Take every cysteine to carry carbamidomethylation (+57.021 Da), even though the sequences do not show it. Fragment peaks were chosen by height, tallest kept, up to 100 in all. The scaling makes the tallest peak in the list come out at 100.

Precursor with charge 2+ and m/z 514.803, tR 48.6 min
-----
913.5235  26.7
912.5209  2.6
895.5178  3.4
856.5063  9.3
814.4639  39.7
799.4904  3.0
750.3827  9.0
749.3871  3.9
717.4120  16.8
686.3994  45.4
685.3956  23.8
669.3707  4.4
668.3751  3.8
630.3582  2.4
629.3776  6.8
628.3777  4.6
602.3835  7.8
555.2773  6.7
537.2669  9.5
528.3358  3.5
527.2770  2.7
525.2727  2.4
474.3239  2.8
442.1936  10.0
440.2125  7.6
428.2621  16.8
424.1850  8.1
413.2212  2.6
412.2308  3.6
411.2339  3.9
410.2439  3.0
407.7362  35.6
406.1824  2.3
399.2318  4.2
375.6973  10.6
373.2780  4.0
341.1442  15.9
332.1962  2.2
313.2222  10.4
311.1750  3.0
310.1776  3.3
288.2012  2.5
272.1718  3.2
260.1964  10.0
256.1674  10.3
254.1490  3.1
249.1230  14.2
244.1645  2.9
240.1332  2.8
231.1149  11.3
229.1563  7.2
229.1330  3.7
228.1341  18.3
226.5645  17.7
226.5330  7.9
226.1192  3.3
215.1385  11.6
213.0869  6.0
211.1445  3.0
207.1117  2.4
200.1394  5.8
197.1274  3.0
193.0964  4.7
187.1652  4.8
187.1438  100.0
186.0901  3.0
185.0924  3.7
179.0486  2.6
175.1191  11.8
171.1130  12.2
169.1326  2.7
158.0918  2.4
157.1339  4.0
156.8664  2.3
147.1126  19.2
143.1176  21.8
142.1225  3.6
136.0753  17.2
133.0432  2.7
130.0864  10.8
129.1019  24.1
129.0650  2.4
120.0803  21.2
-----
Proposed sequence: TIPDQTILK
Posterior probability: 0.99
Formula: C46H81N11O15 | Theoretical neutral mass: 1027.5914 Da | Bond coverage: 7 of 8 | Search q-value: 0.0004 | Protein: Ig-like domain (Group 3) (CBS1_04245, A0ABX5QRR5) | Location: 37-45 | Residues the ladder does not order: T1-I2
Ion assignments: 129.1019 -> y1-H2O+; 130.0864 -> y1-NH3+; 147.1126 -> y1+; 187.1438 -> a2+; 197.1274 -> b2-H2O+; 215.1385 -> b2+; 229.1563 -> y4-NH3++; 260.1964 -> y2+; 341.1442 -> internal PDQ; 373.2780 -> y3+; 407.7362 -> y7++; 442.1936 -> internal PDQT; 474.3239 -> y4+; 527.2770 -> a5+; 537.2669 -> b5-H2O+; 555.2773 -> b5+; 602.3835 -> y5+; 717.4120 -> y6+; 814.4639 -> y7+

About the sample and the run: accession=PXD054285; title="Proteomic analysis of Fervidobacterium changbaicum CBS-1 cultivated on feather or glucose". organism=Fervidobacterium changbaicum. Recorded for this sample: strain: CBS-1; genome: CP026721. The proteins were cleaved with trypsin. For these measurements the instrument was Orbitrap Exploris 480.